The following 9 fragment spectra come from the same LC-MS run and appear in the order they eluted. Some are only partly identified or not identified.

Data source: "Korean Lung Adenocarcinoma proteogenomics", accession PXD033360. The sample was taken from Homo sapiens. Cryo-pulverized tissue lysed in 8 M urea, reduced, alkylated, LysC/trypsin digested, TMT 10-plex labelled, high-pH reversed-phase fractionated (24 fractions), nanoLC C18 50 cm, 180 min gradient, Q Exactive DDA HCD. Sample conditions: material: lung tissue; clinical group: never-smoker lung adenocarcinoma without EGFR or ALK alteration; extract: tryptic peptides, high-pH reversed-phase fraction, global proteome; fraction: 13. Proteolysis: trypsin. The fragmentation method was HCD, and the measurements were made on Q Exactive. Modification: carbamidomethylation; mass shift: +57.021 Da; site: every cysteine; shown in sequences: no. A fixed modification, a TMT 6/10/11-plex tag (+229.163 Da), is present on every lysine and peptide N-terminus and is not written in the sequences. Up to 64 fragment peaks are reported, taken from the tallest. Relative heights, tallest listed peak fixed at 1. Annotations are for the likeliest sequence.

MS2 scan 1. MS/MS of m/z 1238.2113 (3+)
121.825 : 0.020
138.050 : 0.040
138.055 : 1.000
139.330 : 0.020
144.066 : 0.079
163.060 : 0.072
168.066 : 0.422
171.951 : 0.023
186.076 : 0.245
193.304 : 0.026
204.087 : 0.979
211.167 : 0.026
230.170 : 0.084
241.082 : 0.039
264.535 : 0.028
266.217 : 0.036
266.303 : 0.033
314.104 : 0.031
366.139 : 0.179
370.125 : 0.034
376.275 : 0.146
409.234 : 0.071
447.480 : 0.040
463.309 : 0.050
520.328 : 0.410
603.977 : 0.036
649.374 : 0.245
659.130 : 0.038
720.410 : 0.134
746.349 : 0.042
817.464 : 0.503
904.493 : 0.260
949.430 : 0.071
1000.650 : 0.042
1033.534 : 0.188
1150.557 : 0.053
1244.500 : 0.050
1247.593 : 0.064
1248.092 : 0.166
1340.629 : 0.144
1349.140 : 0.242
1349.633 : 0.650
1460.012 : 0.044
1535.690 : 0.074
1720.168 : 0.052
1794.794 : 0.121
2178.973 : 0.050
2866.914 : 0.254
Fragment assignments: 138.055 [HexNAc fragment oxonium] | 144.066 [HexNAc fragment oxonium] | 168.066 [HexNAc-2H2O oxonium] | 186.076 [HexNAc-H2O oxonium] | 204.087 [HexNAc oxonium] | 230.170 [tag ion] | 366.139 [HexHexNAc oxonium] | 376.275 [y1] | 409.234 [y6^2] | 463.309 [y2] | 520.328 [y3] | 649.374 [y4] | 720.410 [y5] | 746.349 [b5] | 817.464 [y6] | 904.493 [y7] | 1033.534 [y8] | 1247.593 [Y0^2] | 1248.092 [Y0^2 M+1] | 1349.140 [Y1^2] | 1349.633 [Y1^2 M+1]
ID: EN(HexNAc2Hex5)GTDTVQEEEESPAEGSK selected as M+2
Match probability: 90%
PTMs: an N-glycan of composition HexNAc2Hex5 on N2 | Share of listed intensity explained: 80% | Organism: Homo sapiens | Stretches of unproven order: E1-D5, T6-E11

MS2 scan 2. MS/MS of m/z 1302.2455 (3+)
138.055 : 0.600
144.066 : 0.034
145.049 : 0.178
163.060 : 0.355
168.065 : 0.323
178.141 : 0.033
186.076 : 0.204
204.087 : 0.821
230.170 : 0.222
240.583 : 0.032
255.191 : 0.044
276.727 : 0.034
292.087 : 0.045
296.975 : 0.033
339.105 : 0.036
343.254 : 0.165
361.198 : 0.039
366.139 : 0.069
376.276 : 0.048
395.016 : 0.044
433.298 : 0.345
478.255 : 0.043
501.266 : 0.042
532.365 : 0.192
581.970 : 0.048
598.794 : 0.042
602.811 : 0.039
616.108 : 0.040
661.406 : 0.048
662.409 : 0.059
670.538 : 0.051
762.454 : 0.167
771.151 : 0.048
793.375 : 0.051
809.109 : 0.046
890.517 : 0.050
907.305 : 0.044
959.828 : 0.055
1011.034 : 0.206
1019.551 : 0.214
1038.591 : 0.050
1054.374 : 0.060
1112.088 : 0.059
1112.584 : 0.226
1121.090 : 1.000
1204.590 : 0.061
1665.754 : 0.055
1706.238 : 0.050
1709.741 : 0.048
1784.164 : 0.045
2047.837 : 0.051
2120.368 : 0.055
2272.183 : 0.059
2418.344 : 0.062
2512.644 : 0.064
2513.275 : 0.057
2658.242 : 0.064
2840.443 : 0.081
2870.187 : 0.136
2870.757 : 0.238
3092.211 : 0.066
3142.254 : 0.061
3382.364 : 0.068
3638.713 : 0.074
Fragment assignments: 138.055 [HexNAc fragment oxonium] | 144.066 [HexNAc fragment oxonium] | 168.065 [HexNAc-2H2O oxonium] | 186.076 [HexNAc-H2O oxonium] | 204.087 [HexNAc oxonium] | 230.170 [tag ion] | 343.254 [b1] | 366.139 [HexHexNAc oxonium] | 376.276 [y1] | 433.298 [y2] | 532.365 [y3] | 661.406 [y4] | 662.409 [y4 M+1] | 762.454 [y5] | 890.517 [y6] | 1019.551 [Y0^2] | 1121.090 [Y1^2]
ID: LTN(HexNAc2Hex9)NSNQFQTEVGK selected as M+2
Match probability: 90%
PTMs: an N-glycan of composition HexNAc2Hex9 on N3 | Share of listed intensity explained: 57% | Organism: Homo sapiens | Stretches of unproven order: T2-F8

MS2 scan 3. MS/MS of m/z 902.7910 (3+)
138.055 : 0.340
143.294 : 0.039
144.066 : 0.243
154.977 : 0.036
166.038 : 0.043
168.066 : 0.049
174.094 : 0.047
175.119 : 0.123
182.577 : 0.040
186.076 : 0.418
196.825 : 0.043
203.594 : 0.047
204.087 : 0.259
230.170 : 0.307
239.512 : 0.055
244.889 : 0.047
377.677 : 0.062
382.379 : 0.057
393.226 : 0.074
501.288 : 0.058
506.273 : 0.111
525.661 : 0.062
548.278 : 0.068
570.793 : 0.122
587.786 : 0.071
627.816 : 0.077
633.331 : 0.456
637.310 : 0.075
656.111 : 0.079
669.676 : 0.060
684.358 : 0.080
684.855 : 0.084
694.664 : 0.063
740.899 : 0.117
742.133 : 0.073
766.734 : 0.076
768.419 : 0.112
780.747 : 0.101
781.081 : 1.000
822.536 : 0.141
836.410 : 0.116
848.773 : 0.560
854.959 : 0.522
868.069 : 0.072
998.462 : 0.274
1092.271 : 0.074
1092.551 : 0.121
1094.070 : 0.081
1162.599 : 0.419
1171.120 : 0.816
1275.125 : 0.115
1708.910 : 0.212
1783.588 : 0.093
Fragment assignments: 138.055 [HexNAc fragment oxonium] | 144.066 [HexNAc fragment oxonium] | 168.066 [HexNAc-2H2O oxonium] | 175.119 [y1] | 186.076 [HexNAc-H2O oxonium] | 204.087 [HexNAc oxonium] | 230.170 [tag ion] | 393.226 [b6^2] | 501.288 [b3] | 506.273 [b8^2] | 570.793 [b9^2] | 627.816 [b10^2] | 633.331 [y6] | 684.358 [b11^2] | 684.855 [b11^2 M+1] | 740.899 [b12^2] | 768.419 [b6-NH3] | 781.081 [Y0^3] | 848.773 [Y1^3] | 854.959 [b14^2] | 1171.120 [Y0^2] | 1708.910 [b14]
ID: AEAGARPEENLILDAQATSR, carrying O-linked sugar of composition HexNAc1Hex1 (+365.132 Da) at an undetermined site
Match probability: 90%

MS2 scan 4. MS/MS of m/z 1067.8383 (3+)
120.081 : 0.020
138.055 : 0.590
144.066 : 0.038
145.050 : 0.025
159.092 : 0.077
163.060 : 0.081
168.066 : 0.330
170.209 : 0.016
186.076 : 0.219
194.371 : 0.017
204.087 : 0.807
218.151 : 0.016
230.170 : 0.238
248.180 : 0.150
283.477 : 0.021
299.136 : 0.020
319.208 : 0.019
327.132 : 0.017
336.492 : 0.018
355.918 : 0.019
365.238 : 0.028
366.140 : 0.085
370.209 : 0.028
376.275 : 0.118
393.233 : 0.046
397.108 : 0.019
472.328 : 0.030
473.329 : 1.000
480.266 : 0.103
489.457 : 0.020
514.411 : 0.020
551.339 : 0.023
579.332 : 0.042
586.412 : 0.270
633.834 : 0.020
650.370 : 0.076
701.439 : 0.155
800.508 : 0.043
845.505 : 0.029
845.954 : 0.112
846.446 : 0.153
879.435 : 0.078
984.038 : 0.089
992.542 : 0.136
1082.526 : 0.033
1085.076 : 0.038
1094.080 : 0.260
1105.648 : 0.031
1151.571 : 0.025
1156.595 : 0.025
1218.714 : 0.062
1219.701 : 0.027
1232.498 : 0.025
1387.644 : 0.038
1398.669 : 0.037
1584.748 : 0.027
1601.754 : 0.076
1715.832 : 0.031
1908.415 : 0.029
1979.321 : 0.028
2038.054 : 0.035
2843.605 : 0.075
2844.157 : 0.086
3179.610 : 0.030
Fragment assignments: 120.081 [imm F] | 138.055 [HexNAc fragment oxonium] | 144.066 [HexNAc fragment oxonium] | 168.066 [HexNAc-2H2O oxonium] | 186.076 [HexNAc-H2O oxonium] | 204.087 [HexNAc oxonium] | 230.170 [tag ion] | 365.238 [a1] | 366.140 [HexHexNAc oxonium] | 376.275 [y1] | 393.233 [b1] | 473.329 [y2] | 480.266 [b2] | 551.339 [a3] | 579.332 [b3] | 586.412 [y3] | 650.370 [b4] | 701.439 [y4] | 800.508 [y5] | 879.435 [b6] | 992.542 [Y0^2] | 1094.080 [Y1^2] | 1105.648 [y8] | 1398.669 [b11]
ID: YSVAN(HexNAc2Hex5)DTGFVDIPK selected as M+1
Match probability: 90%
PTMs: an N-glycan of composition HexNAc2Hex5 on N5 | Share of listed intensity explained: 74% | Organism: Homo sapiens | Stretches of unproven order: N5-D6, T7-F9

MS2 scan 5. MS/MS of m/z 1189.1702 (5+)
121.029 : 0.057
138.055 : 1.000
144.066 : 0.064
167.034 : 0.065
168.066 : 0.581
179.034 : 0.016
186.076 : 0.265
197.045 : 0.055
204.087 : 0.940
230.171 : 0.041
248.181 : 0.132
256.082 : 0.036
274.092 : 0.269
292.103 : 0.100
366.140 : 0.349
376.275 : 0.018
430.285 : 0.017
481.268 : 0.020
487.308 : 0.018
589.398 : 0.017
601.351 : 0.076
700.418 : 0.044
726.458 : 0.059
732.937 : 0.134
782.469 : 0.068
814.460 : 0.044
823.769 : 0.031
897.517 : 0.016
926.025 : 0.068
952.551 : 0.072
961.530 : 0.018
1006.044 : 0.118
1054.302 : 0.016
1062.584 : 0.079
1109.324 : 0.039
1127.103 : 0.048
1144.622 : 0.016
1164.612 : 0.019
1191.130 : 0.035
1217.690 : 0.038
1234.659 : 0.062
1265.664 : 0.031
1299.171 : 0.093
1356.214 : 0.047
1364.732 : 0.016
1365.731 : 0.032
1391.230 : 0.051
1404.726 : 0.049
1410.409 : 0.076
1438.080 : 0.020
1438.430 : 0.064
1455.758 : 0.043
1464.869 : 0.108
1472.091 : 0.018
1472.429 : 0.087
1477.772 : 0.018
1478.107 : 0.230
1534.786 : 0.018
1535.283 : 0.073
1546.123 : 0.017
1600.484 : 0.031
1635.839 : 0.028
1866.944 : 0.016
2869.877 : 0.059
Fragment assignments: none
ID: no reliable match

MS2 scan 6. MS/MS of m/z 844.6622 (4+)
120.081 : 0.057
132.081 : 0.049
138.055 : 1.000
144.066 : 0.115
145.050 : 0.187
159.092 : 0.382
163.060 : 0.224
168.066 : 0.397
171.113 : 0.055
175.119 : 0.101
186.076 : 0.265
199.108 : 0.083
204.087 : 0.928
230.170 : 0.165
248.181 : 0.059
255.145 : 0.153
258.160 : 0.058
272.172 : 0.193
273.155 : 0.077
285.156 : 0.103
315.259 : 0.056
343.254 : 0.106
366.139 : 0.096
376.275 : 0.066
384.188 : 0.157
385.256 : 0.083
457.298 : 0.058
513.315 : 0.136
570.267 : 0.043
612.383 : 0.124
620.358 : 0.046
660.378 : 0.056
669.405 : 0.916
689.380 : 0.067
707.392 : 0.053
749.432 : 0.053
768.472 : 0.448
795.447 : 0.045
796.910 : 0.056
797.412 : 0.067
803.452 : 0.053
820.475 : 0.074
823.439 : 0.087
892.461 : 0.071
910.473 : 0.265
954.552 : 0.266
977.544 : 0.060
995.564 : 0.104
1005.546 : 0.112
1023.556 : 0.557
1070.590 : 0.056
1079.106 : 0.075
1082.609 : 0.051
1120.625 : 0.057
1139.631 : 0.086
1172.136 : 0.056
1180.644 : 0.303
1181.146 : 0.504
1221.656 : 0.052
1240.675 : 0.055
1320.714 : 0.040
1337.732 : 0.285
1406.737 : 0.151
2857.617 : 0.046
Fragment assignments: 138.055 [HexNAc fragment oxonium] | 144.066 [HexNAc fragment oxonium] | 159.092 [imm W] | 168.066 [HexNAc-2H2O oxonium] | 171.113 [int. PT-CO] | 175.119 [y1] | 186.076 [HexNAc-H2O oxonium] | 199.108 [int. PT] | 204.087 [HexNAc oxonium] | 230.170 [tag ion] | 255.145 [y2-NH3] | 272.172 [y2] | 285.156 [int. GVQ] | 315.259 [a1] | 343.254 [b1] | 366.139 [HexHexNAc oxonium] | 384.188 [int. PTGQ] | 385.256 [y3] | 457.298 [b2] | 513.315 [y4] | 570.267 [int. PTGQW] | 612.383 [y5] | 620.358 [b3] | 669.405 [y6] | 689.380 [b4-H2O] | 707.392 [b4] | 768.472 [y7] | 803.452 [b5-NH3] | 820.475 [b5] | 954.552 [y8] | 1079.106 [Y0^2] | 1082.609 [y9] | 1139.631 [y10] | 1180.644 [Y1^2] | 1181.146 [Y1^2 M+1] | 1240.675 [y11] | 1320.714 [y12-NH3] | 1337.732 [y12]
ID: LN(HexNAc2Hex5)YSLPTGQWVGVQLPR selected as M+2
Match probability: 90%
PTMs: an N-glycan of composition HexNAc2Hex5 on N2 | Share of listed intensity explained: 75% | Organism: Homo sapiens | Stretches of unproven order: none

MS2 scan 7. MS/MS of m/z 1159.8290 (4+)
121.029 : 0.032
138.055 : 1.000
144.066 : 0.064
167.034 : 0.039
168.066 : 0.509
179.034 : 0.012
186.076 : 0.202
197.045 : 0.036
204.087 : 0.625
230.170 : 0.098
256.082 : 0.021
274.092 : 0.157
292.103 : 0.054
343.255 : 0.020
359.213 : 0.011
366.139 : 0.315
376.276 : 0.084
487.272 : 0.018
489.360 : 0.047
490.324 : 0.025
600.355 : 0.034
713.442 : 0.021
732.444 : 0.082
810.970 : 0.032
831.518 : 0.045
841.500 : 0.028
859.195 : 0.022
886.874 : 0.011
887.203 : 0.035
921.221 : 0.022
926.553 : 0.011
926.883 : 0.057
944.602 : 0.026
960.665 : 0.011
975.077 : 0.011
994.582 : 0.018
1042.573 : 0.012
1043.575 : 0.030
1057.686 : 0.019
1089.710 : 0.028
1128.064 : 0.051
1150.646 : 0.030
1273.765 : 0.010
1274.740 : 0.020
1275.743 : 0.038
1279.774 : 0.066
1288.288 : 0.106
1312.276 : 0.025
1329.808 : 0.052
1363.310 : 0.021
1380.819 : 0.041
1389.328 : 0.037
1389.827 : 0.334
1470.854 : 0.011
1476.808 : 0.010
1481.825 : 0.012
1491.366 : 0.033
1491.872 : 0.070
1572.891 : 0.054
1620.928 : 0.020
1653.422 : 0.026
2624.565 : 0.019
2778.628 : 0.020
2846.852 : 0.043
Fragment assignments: 138.055 [HexNAc fragment oxonium] | 144.066 [HexNAc fragment oxonium] | 168.066 [HexNAc-2H2O oxonium] | 186.076 [HexNAc-H2O oxonium] | 204.087 [HexNAc oxonium] | 230.170 [tag ion] | 343.255 [b1] | 366.139 [HexHexNAc oxonium] | 376.276 [y1] | 489.360 [y2] | 490.324 [b2] | 732.444 [y4] | 831.518 [y5] | 859.195 [Y0^3] | 926.883 [Y1^3] | 944.602 [y6] | 960.665 [b4] | 994.582 [Y2^3] | 1057.686 [y7] | 1089.710 [b5] | 1273.765 [y9] | 1288.288 [Y0^2] | 1389.827 [Y1^2] | 1491.366 [Y2^2] | 1491.872 [Y2^2 M+1] | 1653.422 [Y4^2] | 2778.628 [Y1]
ID: IFLKEVNDTLLVNELK plus an N-glycan near 2061 Da; its composition is open
Match probability: 90%

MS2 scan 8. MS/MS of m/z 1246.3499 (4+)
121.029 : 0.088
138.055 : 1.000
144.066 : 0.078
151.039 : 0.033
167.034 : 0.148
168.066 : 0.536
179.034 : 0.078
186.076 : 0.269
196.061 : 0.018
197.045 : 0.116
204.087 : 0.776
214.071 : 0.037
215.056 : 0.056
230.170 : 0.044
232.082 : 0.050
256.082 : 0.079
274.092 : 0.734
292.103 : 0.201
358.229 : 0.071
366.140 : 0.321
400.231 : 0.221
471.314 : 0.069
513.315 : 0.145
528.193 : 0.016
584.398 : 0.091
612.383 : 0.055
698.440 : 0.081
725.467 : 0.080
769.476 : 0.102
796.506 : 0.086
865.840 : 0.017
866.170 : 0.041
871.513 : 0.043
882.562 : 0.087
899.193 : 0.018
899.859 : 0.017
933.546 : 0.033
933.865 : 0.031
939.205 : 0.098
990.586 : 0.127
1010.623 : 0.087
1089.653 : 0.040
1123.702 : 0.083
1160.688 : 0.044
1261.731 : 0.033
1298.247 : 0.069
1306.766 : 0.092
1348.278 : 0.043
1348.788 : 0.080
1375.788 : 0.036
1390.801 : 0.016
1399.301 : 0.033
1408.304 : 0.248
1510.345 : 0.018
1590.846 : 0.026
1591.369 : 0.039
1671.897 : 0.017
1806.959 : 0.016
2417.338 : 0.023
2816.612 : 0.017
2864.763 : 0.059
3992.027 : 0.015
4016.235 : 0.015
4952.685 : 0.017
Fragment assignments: 138.055 [HexNAc fragment oxonium] | 144.066 [HexNAc fragment oxonium] | 168.066 [HexNAc-2H2O oxonium] | 186.076 [HexNAc-H2O oxonium] | 204.087 [HexNAc oxonium] | 230.170 [tag ion] | 274.092 [NeuAc-H2O oxonium] | 292.103 [NeuAc oxonium] | 358.229 [b1] | 366.140 [HexHexNAc oxonium] | 400.231 [y4] | 471.314 [b2] | 513.315 [y5] | 528.193 [Hex2HexNAc oxonium] | 584.398 [b3] | 612.383 [y6] | 698.440 [b4] | 725.467 [y7] | 769.476 [b5] | 796.506 [y8] | 871.513 [Y0^3] | 882.562 [b6] | 939.205 [Y1^3] | 990.586 [y10] | 1010.623 [b7] | 1089.653 [y11] | 1123.702 [b8] | 1160.688 [y12] | 1261.731 [y13] | 1306.766 [Y0^2] | 1375.788 [y14] | 1408.304 [Y1^2] | 1671.897 [Y4^2]
ID: QLINALQINNTAVGHALVLPAGR with an N-glycan of about 2368 Da, composition not settled, taking the precursor as the M+2 isotope peak
Match probability: 90%

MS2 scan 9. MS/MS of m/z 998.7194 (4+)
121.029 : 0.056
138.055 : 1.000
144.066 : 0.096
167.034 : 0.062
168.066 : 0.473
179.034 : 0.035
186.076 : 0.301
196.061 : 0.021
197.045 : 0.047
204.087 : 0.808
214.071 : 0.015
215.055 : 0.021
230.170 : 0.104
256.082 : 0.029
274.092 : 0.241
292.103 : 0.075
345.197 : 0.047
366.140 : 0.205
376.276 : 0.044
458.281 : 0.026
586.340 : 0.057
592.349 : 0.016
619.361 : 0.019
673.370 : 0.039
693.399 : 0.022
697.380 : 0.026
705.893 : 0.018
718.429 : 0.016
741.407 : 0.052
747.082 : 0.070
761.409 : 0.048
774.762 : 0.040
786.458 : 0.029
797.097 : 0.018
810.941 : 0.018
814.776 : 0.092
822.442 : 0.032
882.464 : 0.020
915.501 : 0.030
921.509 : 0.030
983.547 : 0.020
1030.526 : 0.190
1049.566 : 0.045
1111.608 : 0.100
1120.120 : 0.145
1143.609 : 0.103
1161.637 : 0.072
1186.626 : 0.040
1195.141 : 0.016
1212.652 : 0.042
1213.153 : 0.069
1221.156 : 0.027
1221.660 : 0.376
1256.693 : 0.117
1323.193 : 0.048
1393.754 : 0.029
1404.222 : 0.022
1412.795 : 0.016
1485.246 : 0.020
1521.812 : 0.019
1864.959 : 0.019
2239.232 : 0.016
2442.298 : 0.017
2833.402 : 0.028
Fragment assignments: 138.055 [HexNAc fragment oxonium] | 144.066 [HexNAc fragment oxonium] | 168.066 [HexNAc-2H2O oxonium] | 186.076 [HexNAc-H2O oxonium] | 204.087 [HexNAc oxonium] | 230.170 [tag ion] | 274.092 [NeuAc-H2O oxonium] | 292.103 [NeuAc oxonium] | 345.197 [b1] | 366.140 [HexHexNAc oxonium] | 376.276 [y1] | 458.281 [b2] | 586.340 [b3] | 619.361 [y3] | 673.370 [b4] | 697.380 [b10^2] | 718.429 [y4] | 747.082 [Y0^3] | 761.409 [b11^2] | 786.458 [b5] | 810.941 [b12^2] | 814.776 [Y1^3] | 915.501 [b6] | 983.547 [y6] | 1030.526 [b7] | 1120.120 [Y0^2] | 1143.609 [b8] | 1221.660 [Y1^2] | 1256.693 [b9] | 1323.193 [Y2^2] | 1393.754 [b10] | 1404.222 [Y3^2] | 1485.246 [Y4^2] | 1521.812 [b11] | 2239.232 [Y0] | 2442.298 [Y1]
ID: DLQSLEDILHQVEN(HexNAc4Hex4NeuAc1)K selected as M+1
Match probability: 90%
PTMs: an N-glycan of composition HexNAc4Hex4NeuAc1 on N14 | Share of listed intensity explained: 83% | Organism: Homo sapiens | Stretches of unproven order: E13-N14